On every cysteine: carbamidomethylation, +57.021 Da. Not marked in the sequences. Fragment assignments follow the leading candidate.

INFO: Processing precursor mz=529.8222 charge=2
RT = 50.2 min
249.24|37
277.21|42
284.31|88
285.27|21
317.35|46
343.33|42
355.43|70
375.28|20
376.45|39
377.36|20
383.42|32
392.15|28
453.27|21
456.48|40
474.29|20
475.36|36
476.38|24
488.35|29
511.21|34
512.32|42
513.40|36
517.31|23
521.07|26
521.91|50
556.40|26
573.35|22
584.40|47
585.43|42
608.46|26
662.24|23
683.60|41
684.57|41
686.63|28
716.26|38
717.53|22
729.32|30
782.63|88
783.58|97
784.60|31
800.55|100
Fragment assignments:
| m/z | ion |
|---|---|
| 343.33 | y3 +PAR |
| 456.48 | y4 +L |
| 584.40 | y5 +Q |
| 683.60 | y6 +V |
| 782.63 | y7 +V |
| 392.15 | y7++ |
| 277.21 | b2 +IY |
| 376.45 | b3 +V |
| 475.36 | b4 +V |
| 249.24 | a2 |
| 521.07 | precursor-H2O++ |
Sequence: IYVVQLPAR
Certainty: 0.99
Other contenders: none
Mods: none
Monoisotopic mass: 1057.6284 Da
Precursor mass error: +1.4 ppm
Backbone bonds with an ion: 5 of 8
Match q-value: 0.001
Measured neutral mass: 1057.630 Da
Cleavage: one end was not made by the enzyme

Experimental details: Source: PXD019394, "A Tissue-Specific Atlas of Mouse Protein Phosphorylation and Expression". The origin of the sample is Mus musculus. Sample conditions: run type: fraction series; material: brain; extract: whole proteome, in-gel tryptic digest; fraction: 4. Peptides were generated by digestion with trypsin. The spectra come from LTQ Orbitrap, and fragmentation was by CID. Fragment m/z values are accurate only to about 0.5.